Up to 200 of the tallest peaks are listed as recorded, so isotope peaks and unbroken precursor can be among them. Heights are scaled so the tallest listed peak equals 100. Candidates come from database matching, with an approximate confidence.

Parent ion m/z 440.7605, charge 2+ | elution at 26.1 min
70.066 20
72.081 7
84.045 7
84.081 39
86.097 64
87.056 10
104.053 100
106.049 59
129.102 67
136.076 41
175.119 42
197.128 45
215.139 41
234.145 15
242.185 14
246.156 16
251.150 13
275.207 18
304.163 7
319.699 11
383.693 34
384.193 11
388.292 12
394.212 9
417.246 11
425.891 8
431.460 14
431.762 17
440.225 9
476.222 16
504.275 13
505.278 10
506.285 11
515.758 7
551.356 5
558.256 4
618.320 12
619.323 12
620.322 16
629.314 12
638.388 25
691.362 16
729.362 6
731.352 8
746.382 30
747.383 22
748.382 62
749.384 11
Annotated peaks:
  275.207 y2 +KK
  388.292 y3 +L
  551.356 y4 +Y
  638.388 y5 +S
  319.699 y5 2+
  129.102 y1-H2O
  215.139 a2
  84.045 Imm-E-H2O
  84.081 Imm-K-NH3
  86.097 Imm-L/I
  136.076 Imm-Y
Assignment: EISYLKK 0.70; or anything else 0.30
Neutral mass: 879.506 Da
Likely interfering peptide: MGANSLER, charge 2, m/z 439.21; its peaks: y1 175.119, y2 304.163, y3 417.246, y4 504.275, y5 618.320, y7 746.382

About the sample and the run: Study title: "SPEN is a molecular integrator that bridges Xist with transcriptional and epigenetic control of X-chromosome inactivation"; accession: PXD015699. The sample comes from Mus musculus. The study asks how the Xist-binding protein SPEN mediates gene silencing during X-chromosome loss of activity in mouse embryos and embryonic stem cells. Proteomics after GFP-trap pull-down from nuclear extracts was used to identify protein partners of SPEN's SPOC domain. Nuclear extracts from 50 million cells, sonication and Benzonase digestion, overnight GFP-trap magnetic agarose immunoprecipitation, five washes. Recorded for this sample: material: nuclear extract; extract: GFP-trap immunoprecipitate. Peptides were generated by digestion with trypsin. Acquisition: HCD on Q Exactive HF-X.